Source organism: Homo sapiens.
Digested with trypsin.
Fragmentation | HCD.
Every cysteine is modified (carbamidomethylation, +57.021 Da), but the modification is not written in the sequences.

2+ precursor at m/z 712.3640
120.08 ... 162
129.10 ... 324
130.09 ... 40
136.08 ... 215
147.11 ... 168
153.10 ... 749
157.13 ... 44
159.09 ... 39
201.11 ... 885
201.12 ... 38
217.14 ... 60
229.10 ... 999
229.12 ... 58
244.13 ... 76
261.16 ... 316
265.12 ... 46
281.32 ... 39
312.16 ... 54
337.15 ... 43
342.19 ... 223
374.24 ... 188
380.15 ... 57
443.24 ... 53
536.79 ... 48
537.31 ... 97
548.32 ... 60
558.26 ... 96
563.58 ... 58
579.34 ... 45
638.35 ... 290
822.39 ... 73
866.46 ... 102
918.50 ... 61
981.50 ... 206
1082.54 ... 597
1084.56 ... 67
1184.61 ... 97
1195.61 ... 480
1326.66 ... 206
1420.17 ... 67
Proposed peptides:
1. PMLTDLN[+0.9840]TYLNK (0.99)
Chemical formula: C63H102N14O21S | Precursor error: +4.9 ppm | Explained intensity: 77% | Bond coverage: 10 of 11 | Source protein: PRKCA-binding protein (PICK1, Q9NRD5) | Location: 230-241 | Precursor neutral mass: 1422.713 Da
Ions assigned:
y1-H2O	129.10
y1-NH3	130.09
imm. Y	136.08
y1	147.11
a2	201.11
internal DL-CO	201.12
b2	229.10
internal DL	229.12
y2-NH3	244.13
y2	261.16
internal TY	265.12
b3	342.19
y3	374.24
internal N[+0.9840]TY	380.15
b4	443.24
y4	537.31
b5	558.26
y5	638.35
y7	866.46
y8	981.50
y9	1082.54
y10	1195.61
y11	1326.66